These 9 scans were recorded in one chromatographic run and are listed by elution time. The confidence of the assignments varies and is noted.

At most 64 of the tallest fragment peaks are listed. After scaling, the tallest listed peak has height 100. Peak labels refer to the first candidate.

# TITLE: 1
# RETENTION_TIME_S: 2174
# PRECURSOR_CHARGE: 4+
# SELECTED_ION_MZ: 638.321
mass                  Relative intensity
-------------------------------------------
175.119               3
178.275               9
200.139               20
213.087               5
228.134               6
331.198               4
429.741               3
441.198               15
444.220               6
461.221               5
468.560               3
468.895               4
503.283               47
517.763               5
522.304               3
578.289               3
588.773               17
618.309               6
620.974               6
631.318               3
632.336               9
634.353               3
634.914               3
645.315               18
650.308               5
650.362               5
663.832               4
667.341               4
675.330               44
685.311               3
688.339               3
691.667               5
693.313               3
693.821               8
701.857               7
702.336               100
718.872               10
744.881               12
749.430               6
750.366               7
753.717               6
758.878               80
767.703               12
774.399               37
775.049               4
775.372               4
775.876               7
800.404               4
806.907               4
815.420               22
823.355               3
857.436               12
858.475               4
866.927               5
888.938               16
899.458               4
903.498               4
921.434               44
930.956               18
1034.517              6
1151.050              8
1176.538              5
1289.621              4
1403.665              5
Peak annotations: y5 at 503.283; y6 at 618.309; y7 at 675.330; y8 at 774.399; y9 at 921.434; y9++ at 461.221; y10 at 1034.517; y10++ at 517.763; y22+++ at 775.049; b2 at 228.134; b11 at 1176.538; b11++ at 588.773; b12 at 1289.621; b12++ at 645.315; b13 at 1403.665; b13++ at 702.336; b13+++ at 468.560; b14++ at 758.878; b15++ at 815.420; b16++ at 888.938; y9-CH4SO at 857.436; b13-NH3++ at 693.821; b14-NH3++ at 750.366; b15-NH3++ at 806.907; a2 at 200.139; int. DP at 213.087; b13+++ M+1 at 468.895
Peptide: NLEN[-17.0265]GSHLRGDINILM[+15.9949]VGDPSTAK, less likely, 30%; something unlisted, more likely than not, 70%
Measured neutral mass: 2549.255 Da

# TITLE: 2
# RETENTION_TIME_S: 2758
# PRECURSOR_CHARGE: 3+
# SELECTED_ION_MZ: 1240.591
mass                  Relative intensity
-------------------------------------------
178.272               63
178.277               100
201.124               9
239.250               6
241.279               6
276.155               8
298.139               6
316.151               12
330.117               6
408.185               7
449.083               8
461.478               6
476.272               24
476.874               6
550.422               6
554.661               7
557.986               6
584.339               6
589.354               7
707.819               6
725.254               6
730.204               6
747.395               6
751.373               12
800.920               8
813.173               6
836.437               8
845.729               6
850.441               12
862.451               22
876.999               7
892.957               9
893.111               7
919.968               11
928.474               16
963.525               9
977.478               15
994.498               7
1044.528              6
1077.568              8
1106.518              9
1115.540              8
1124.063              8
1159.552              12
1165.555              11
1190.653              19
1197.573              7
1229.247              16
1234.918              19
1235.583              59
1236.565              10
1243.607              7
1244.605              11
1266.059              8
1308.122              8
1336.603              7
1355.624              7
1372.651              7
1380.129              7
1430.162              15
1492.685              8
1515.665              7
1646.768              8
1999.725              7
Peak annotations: y2 at 276.155; y4 at 476.272; y5 at 589.354; y8 at 862.451; y9 at 977.478; y10 at 1106.518; b3 at 316.151; b7 at 751.373; b8 at 850.441; b9 at 963.525; b10 at 1077.568; b11 at 1190.653; b17++ at 892.957; b18++ at 928.474; b3-H2O at 298.139; b18-NH3++ at 919.968; b28-H2O++ at 1492.685; a2 at 201.124; precursor-NH3+++ at 1234.918
Peptide: DISIANHVINIHTGNANAMQNQQEEN[+0.9840]GSEISIEK, highly likely, 85%; something unlisted, less likely, 15%
Calculated monoisotopic mass: 3718.7493 Da | Measured neutral mass: 3718.751 Da | Residues the ladder does not order: D1-S3, I4-H7, H12-N17, M19-E24, G27-E29, S31-I32, E33-K34

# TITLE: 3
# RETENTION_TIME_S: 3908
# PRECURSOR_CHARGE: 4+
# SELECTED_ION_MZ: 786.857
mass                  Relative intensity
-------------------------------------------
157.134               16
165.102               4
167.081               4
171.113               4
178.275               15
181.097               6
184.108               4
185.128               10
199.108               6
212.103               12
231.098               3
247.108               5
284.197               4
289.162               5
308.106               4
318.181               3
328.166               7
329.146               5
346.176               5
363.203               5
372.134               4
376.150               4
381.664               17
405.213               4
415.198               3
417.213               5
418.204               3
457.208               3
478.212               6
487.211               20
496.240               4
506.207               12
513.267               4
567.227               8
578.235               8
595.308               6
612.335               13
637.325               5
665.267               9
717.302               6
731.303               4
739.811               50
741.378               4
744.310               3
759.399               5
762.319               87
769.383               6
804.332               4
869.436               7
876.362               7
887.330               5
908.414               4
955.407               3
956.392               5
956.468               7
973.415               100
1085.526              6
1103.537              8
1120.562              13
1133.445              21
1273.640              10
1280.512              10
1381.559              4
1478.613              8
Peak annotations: none made
Peptide: no peptide assigned
Measured neutral mass: 3143.399 Da

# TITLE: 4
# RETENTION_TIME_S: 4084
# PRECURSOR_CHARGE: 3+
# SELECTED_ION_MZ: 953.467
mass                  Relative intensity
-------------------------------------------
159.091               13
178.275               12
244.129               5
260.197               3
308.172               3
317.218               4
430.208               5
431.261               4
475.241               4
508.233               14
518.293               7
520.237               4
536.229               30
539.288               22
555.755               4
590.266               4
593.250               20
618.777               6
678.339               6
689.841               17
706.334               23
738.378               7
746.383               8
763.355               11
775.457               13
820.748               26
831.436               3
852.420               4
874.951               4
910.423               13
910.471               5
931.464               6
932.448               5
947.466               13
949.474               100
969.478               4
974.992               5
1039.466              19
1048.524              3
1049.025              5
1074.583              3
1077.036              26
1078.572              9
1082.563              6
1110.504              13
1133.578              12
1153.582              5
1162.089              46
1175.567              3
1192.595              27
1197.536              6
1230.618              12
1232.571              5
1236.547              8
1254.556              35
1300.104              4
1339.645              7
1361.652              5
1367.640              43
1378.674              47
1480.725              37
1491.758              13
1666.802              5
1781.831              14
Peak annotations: y2 at 260.197; y3 at 317.218; y4 at 431.261; y5 at 518.293; y7 at 738.378; y8 at 852.420; y9 at 949.474; y9++ at 475.241; y10++ at 539.288; y11 at 1192.595; y12 at 1378.674; y12++ at 689.841; y13 at 1491.758; y13++ at 746.383; y15++ at 831.436; y16++ at 874.951; y17++ at 910.471; y18++ at 974.992; y19++ at 1048.524; y20++ at 1077.036; y21++ at 1133.578; y22++ at 1162.089; y23++ at 1230.618; b5 at 536.229; b6 at 593.250; b7 at 706.334; b8 at 763.355; b9 at 910.423; b10 at 1039.466; b10++ at 520.237; b11 at 1110.504; b11++ at 555.755; b12 at 1197.536; b13 at 1254.556; b14 at 1367.640; b15 at 1480.725; b16 at 1666.802; b17 at 1781.831; b25++ at 1300.104; y9-H2O at 931.464; y9-NH3 at 932.448; y11-NH3 at 1175.567; y12-NH3 at 1361.652; y22-NH3++ at 1153.582; b12-H2O++ at 590.266; b13-H2O at 1236.547; b13-H2O++ at 618.777; a5 at 508.233; a7 at 678.339; a14 at 1339.645; precursor-H2O+++ at 947.466; int. DK at 244.129; int. LHG at 308.172; int. WDK at 430.208; imm(W) at 159.091; y19++ M+1 at 1049.025
Peptide: C[+39.9949]AALHGLGFEASGLIWDKPNGYSNGLK, more likely than not, 70%; something unlisted, less likely, 30%
Measured neutral mass: 2857.379 Da

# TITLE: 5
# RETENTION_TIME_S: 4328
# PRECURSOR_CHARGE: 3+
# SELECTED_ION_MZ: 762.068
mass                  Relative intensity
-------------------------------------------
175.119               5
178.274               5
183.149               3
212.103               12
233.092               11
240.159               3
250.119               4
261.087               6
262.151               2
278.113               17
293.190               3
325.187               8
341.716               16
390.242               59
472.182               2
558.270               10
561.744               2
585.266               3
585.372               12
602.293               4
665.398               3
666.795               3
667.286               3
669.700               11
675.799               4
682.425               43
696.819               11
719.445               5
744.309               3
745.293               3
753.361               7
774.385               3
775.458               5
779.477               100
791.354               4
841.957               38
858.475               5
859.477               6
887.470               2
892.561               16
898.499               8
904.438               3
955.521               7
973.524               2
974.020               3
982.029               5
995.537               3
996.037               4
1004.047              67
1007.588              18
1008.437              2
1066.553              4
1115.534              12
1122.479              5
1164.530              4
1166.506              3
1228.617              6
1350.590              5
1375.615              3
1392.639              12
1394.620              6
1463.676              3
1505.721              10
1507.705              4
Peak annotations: y1 at 175.119; y2 at 262.151; y5 at 585.372; y5++ at 293.190; y6 at 682.425; y6++ at 341.716; y7 at 779.477; y7++ at 390.242; y8 at 892.561; y9 at 1007.588; y15++ at 841.957; y16++ at 898.499; y17++ at 955.521; y18++ at 1004.047; y18+++ at 669.700; b2 at 278.113; b5 at 602.293; b10 at 1164.530; b12 at 1392.639; b13 at 1505.721; y6-NH3 at 665.398; y18-NH3++ at 995.537; b2-NH3 at 261.087; b4-NH3 at 472.182; b5-NH3 at 585.266; b12-NH3 at 1375.615; a2 at 250.119; int. NP at 212.103; int. PNL at 325.187; y18-NH3++ M+1 at 996.037
Peptide: YNPNLPVTENIDLPPPLLSR with a sodium ion in place of a proton (+21.982 Da) (unlocalised), highly likely, 90%
Measured neutral mass: 2283.182 Da

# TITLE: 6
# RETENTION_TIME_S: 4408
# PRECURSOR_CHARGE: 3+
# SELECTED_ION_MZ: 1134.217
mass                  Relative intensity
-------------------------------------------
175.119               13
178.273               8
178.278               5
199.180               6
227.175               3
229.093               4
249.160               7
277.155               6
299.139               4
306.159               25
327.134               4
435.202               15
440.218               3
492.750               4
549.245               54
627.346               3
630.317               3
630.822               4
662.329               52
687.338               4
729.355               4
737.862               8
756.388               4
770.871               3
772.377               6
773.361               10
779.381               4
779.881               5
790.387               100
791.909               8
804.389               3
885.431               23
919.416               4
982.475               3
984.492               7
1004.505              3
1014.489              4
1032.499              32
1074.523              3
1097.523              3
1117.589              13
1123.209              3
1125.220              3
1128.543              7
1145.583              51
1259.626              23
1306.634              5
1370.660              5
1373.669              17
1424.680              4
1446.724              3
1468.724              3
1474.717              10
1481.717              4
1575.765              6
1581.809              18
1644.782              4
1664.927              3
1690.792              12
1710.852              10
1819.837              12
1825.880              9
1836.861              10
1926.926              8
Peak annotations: y1 at 175.119; y2 at 306.159; y3 at 435.202; y4 at 549.245; y5 at 662.329; y6 at 790.387; y12 at 1581.809; y13 at 1710.852; y14 at 1825.880; y15 at 1926.926; y16++ at 1014.489; y18++ at 1128.543; b2 at 227.175; b5 at 627.346; b6 at 756.388; b7 at 885.431; b8 at 1032.499; b9 at 1145.583; b10 at 1259.626; b10++ at 630.317; b11 at 1373.669; b11++ at 687.338; b12 at 1474.717; b12++ at 737.862; b13 at 1575.765; b14 at 1690.792; b15 at 1819.837; y6-H2O at 772.377; y6-NH3 at 773.361; b12-NH3++ at 729.355; b13-H2O++ at 779.381; a2 at 199.180; a8 at 1004.505; a9 at 1117.589; a12 at 1446.724; int. NN at 229.093; int. LY-CO at 249.160; int. LY at 277.155; int. YY-CO at 299.139; int. YY at 327.134; int. LYY at 440.218; b10++ M+1 at 630.822; b13-H2O++ M+1 at 779.881
Peptide: ILDEREEFINNTTDEE[-18.0106]LYYIKQLNEMR, about even, 60%; something unlisted, about even, 40%
Measured neutral mass: 3399.629 Da

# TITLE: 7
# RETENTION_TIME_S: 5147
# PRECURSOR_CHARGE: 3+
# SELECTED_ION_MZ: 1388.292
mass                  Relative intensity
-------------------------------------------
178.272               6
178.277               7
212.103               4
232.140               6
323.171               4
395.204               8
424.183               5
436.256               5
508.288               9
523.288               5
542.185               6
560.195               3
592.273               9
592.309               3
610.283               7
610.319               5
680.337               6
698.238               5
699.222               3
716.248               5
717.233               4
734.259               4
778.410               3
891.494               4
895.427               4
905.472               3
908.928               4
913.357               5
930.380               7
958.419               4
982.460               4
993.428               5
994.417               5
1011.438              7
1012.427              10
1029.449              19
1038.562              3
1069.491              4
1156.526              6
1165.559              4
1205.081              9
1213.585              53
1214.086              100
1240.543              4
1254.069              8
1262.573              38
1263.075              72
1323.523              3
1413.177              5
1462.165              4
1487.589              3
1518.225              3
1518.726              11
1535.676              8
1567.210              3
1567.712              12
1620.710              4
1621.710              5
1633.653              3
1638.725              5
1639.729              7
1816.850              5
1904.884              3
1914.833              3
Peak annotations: y2 at 232.140; y3 at 395.204; y4 at 508.288; y6 at 680.337; y8 at 895.427; y9 at 982.460; y10 at 1069.491; y11 at 1156.526; y12 at 1323.523; y14 at 1633.653; y17 at 1914.833; y23++ at 1262.573; y29++ at 1567.210; b5 at 560.195; b7 at 734.259; b9 at 930.380; b10 at 1029.449; b12 at 1240.543; b16 at 1638.725; y14-H3PO4 at 1535.676; y17-H3PO4 at 1816.850; y17-H3PO4++ at 908.928; y23-H3PO4++ at 1213.585; y23-NH3++ at 1254.069; y29-H3PO4++ at 1518.225; b5-H2O at 542.185; b7-H2O at 716.248; b7-NH3 at 717.233; b9-NH3 at 913.357; b10-H2O at 1011.438; b10-NH3 at 1012.427; b16-H2O at 1620.710; b16-NH3 at 1621.710; int. PN at 212.103; int. PPQ at 323.171; int. PNPD at 424.183; int. PPQL at 436.256; int. PPQLS at 523.288; int. PALFY at 592.309; int. PNPDSV at 610.283; int. PPQLSS at 610.319; y23-H3PO4++ M+1 at 1214.086; y23++ M+1 at 1263.075; y29-H3PO4++ M+1 at 1518.726; y29++ M+1 at 1567.712; b16 M+1 at 1639.729
Peptide: EDNNSSSPVVPNPDSVPPQLSSPALFYS[+79.9663]SSSSQGDIYGR as its M+1 isotope, highly likely, 85%; something unlisted, less likely, 15%
Calculated monoisotopic mass: 4160.8488 Da | Measured neutral mass: 4161.854 Da (M+1 peak) | Residues the ladder does not order: E1-S5, P8-V9, P11-N12, P13-V16, P17-S22, P23-L25, F26-Y27, S32-Q33, G34-D35, G38-R39

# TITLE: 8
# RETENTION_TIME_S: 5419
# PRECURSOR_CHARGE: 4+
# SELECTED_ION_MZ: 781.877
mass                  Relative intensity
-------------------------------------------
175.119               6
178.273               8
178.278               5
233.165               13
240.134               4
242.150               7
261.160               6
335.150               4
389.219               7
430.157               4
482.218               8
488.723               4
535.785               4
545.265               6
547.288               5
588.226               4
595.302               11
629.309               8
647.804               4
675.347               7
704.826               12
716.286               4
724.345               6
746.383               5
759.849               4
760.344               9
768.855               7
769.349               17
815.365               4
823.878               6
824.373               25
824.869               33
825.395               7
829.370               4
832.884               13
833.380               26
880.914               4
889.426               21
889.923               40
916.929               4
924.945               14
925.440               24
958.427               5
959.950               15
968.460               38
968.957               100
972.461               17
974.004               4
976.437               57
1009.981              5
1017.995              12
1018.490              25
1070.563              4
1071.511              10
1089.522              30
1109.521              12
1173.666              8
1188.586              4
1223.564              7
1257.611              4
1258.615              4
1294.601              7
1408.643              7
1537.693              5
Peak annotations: y1 at 175.119; y2 at 335.150; y3 at 482.218; y4 at 595.302; y5 at 724.345; y6 at 825.395; y7 at 972.461; y8 at 1109.521; y9 at 1223.564; y10 at 1294.601; y10++ at 647.804; y11 at 1408.643; y11++ at 704.826; y12++ at 768.855; y13++ at 832.884; y14++ at 889.426; y15++ at 924.945; y16++ at 968.460; y17++ at 1017.995; b2 at 261.160; b3 at 389.219; b5 at 547.288; b6 at 675.347; b7 at 746.383; b9 at 976.437; b10 at 1089.522; b11 at 1188.586; y12-H2O++ at 759.849; y12-NH3++ at 760.344; y13-H2O++ at 823.878; y13-NH3++ at 824.373; y14-NH3++ at 880.914; y16-NH3++ at 959.950; b9-H2O at 958.427; b10-H2O at 1071.511; b12-H2O at 1257.611; a2 at 233.165; int. LQ at 242.150; int. QADD at 430.157; y13-NH3++ M+1 at 824.869; y13++ M+1 at 833.380; y14++ M+1 at 889.923; y15++ M+1 at 925.440; y16++ M+1 at 968.957; y17++ M+1 at 1018.490; b12-H2O M+1 at 1258.615
Peptide: FLQGTQADDLVSAIQQNANHFTELFC[+57.0215]R as its M+1 isotope, more likely than not, 70%; FLQGTQADDLVSAIQQ[+0.9840]NANHFTELFC[+57.0215]R, less likely, 15%; something unlisted, less likely, 15%
Measured neutral mass: 3123.479 Da (M+1 peak)

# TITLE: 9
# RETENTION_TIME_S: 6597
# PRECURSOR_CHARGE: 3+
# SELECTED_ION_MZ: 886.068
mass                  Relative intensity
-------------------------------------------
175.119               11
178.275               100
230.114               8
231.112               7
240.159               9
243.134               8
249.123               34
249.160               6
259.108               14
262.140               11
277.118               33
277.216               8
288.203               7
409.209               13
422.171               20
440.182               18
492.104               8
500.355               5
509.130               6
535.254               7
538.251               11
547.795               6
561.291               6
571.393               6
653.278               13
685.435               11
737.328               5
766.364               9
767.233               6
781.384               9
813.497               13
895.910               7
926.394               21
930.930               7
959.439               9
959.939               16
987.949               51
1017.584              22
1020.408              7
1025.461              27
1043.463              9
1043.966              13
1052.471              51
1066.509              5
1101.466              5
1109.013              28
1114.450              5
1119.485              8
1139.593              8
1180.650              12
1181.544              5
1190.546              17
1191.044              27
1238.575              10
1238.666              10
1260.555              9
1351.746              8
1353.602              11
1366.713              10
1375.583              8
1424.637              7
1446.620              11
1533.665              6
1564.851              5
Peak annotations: none made
Peptide: unassigned
Measured neutral mass: 2655.182 Da

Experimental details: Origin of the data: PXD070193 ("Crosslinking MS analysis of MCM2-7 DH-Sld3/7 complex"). Sample species: Saccharomyces cerevisiae. Digestion of the proteins employed trypsin. Spectra from Orbitrap Fusion Lumos.